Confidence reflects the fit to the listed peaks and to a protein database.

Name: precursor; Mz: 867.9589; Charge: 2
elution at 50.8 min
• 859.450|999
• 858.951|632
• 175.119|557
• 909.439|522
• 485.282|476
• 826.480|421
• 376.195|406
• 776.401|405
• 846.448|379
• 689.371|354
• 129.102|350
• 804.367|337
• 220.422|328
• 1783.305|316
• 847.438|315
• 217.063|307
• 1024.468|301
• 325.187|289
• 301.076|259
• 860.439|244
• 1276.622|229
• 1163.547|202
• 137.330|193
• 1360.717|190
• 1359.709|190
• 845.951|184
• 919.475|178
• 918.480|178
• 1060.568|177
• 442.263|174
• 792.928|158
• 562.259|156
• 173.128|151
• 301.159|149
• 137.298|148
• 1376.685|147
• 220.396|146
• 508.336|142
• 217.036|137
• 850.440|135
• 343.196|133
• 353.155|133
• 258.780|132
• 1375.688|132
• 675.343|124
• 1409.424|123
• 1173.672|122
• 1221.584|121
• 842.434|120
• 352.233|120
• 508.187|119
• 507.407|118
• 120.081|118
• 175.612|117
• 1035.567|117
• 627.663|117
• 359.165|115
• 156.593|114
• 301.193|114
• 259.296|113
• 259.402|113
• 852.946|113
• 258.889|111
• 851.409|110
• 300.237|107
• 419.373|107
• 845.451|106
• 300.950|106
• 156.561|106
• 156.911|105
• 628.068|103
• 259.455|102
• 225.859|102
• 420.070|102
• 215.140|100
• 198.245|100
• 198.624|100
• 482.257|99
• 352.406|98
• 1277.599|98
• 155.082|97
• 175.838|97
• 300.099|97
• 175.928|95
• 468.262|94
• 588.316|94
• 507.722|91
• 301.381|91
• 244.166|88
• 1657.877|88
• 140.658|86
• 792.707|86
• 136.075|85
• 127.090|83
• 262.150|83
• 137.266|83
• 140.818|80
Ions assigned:
* 175.12 = y1+
* 262.15 = y2+
* 376.20 = y3+
* 562.26 = y5+
* 675.34 = y6+
* 909.44 = y8+
* 1024.47 = y9+
* 215.14 = b2+
* 343.20 = b3+
* 442.26 = b4+
* 826.48 = b7+
* 1060.57 = b9+
* 1173.67 = b10+
* 1359.71 = b12+
* 359.17 = y3-NH3+
* 1163.55 = y10-NH3+
* 1276.62 = y11-NH3+
* 1375.69 = y12-NH3+
* 325.19 = b3-H2O+
* 858.95 = p-H2O++
* 859.45 = p-NH3++
* 120.08 = imm. F
* 1360.72 = b12+ isotope
* 1376.69 = y12-NH3+ isotope
Hits:
1) LTQVLRDSFIGENSR (prob. 99%)
Mods: none | Precursor error: -1.6 ppm | Bond coverage: 10 of 14 | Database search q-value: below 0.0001

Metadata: Material from Homo sapiens was analysed. The sample: strain: HEK293; material: cell lysate; extract: GFP-Trap affinity pull-down. Proteolysis: trypsin. For these measurements the instrument was Q Exactive HF-X and fragmentation was done by HCD.